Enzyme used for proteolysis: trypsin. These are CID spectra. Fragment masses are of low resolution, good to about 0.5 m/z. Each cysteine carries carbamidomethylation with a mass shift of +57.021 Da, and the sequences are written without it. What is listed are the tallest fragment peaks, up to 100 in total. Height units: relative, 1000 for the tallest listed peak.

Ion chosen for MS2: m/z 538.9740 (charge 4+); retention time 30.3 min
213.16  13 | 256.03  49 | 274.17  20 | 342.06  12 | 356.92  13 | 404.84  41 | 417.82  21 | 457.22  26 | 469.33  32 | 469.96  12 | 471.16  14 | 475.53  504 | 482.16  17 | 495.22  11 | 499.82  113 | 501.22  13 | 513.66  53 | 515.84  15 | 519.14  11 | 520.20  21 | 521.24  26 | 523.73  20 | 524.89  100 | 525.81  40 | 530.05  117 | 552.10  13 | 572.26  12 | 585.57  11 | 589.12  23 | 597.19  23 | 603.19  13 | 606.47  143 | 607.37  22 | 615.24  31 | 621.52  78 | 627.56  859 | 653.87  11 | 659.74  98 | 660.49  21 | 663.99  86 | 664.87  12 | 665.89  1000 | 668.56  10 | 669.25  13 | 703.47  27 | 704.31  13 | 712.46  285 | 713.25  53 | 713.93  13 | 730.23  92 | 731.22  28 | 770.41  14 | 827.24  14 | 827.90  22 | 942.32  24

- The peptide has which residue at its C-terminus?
  Lysine, K.

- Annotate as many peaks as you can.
  417.82 is y6^2; 524.89 is y8^2 +VD; 606.47 is y9^2 +Y; 663.99 is y10^2 +D; 712.46 is y11^2 +P; 513.66 is y12^3 +D; 627.56 is y15^3 +PED; 665.89 is y16^3 +D; 274.17 is b3 +GTD; 615.24 is b6 +PED; 730.23 is b7 +D; 942.32 is b9 +PD; 660.49 is b12^2 +YVD; 703.47 is y11-H2O^2; 256.03 is b3-H2O; 475.53 is y11^3 or y7^2; 731.22 is b7 isotope

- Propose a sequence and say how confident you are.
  {"GTDPEDDPDYVDDKFCHK": "99%"}

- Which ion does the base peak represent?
  The ion y16^3 gives the peak at m/z 665.89; it corresponds to the last 16 residues (DPEDDPDYVDDKFCHK), charge 3+.

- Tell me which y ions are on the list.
  y6, y8, y9, y10, y11, y12, y15 and y16.